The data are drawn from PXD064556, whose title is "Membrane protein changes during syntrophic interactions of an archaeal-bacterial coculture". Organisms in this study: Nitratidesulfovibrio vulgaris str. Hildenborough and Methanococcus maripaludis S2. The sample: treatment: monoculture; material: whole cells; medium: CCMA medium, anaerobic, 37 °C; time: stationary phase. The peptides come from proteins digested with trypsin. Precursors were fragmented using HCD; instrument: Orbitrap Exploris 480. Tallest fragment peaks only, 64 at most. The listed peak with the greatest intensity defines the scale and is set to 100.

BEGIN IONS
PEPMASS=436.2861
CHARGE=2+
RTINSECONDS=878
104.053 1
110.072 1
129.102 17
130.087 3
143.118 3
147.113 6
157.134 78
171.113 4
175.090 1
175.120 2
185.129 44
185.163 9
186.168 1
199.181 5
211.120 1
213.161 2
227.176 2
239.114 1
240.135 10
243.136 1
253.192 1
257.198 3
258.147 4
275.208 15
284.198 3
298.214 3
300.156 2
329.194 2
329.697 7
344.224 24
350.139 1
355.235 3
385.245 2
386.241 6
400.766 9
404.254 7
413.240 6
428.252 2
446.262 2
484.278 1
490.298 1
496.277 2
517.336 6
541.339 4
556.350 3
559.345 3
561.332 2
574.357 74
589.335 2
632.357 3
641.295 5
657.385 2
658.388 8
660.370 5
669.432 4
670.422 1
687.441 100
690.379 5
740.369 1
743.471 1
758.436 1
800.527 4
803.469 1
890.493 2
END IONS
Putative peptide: ALLGIEKK (prob. 0.99)
Modified residues: none
Elemental formula: C40H74N10O11
Precursor error: +4.3 ppm
Intensity explained: 84%
Taxon: Methanococcus maripaludis
Neutral mass: 870.558 Da
Order taken from the database: none
Peaks accounted for: y1-H2O 129.10, y1-NH3 130.09, int LG-CO 143.12, y1 147.11, a2 157.13, int LG 171.11, b2 185.13, int LL-CO 199.18, int LL 227.18, int EK-H2O 240.14, int IE 243.14, y2-H2O 257.20, int EK 258.15, y2 275.21, int LLG 284.20, b3 298.21, int GIE 300.16, y6++ 344.22, b4 355.24, y3-H2O 386.24, y7++ 400.77, y3 404.25, int LGIE 413.24, int GIEK 428.25, y4 517.34, y5-H2O 556.35, y5 574.36, y6-H2O 669.43, y6 687.44, y7 800.53
Probable second peptide in the scan: IAMTSITGKGAEK, 3+, precursor 436.24. Ions: y6 589.34, y7 690.38, y8 803.47, y9 890.49